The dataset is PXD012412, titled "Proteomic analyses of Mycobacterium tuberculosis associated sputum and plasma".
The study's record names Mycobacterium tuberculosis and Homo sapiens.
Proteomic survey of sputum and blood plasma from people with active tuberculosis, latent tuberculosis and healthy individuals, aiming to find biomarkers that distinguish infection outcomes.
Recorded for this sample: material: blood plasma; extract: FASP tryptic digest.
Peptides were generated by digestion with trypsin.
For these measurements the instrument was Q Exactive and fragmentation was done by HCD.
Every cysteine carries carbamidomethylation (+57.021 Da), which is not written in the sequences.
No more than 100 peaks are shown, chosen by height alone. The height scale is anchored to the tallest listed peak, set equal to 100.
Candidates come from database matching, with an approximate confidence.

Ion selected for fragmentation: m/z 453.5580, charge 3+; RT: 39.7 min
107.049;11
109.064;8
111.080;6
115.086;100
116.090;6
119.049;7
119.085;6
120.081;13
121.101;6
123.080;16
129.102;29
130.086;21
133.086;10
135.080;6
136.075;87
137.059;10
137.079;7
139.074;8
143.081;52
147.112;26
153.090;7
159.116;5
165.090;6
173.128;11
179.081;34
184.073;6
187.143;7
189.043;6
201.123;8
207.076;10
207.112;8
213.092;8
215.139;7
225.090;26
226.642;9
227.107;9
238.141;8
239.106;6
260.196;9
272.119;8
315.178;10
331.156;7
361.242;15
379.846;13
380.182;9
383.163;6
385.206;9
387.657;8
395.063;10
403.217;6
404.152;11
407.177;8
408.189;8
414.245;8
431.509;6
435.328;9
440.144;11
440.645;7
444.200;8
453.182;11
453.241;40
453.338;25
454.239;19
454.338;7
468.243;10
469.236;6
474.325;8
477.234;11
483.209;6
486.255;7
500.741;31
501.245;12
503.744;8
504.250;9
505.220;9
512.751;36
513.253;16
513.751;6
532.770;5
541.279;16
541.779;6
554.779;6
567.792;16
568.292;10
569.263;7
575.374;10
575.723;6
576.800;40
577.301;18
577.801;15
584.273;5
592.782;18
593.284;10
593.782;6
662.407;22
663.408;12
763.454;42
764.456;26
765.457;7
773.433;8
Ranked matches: none found
Precursor neutral mass: 1357.652 Da